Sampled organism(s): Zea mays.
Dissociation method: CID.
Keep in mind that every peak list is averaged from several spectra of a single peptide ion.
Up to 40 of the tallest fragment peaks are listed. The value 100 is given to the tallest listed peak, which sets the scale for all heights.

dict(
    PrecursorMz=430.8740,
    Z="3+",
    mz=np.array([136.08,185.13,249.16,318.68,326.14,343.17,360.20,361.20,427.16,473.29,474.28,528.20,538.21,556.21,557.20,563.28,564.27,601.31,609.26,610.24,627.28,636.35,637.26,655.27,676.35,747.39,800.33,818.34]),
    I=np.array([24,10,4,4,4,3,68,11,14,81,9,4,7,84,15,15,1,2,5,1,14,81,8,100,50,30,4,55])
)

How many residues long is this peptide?
Peptide length = 11 residues.

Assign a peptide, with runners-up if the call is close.
HSSDEVYLGQR (99%)

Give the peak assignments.
b6 = 655.27 | b5 = 556.21 | y5 = 636.35 | y4 = 473.29 | y3 = 360.20 | b7 = 818.34 | imm Y = 136.08 | a6 = 627.28 | b4 = 427.16 | y3 13C = 361.20 | b6-H2O = 637.26 | b5-H2O = 538.21 | a5 = 528.20 | y5++ = 318.68 | b7-H2O = 800.33 | y3-NH3 = 343.17

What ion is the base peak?
The signal at m/z 655.27 is annotated b6: the first 6 residues (HSSDEV), charge 1+.

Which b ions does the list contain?
b4, b5, b6 and b7.

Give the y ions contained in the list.
y3, y4 and y5.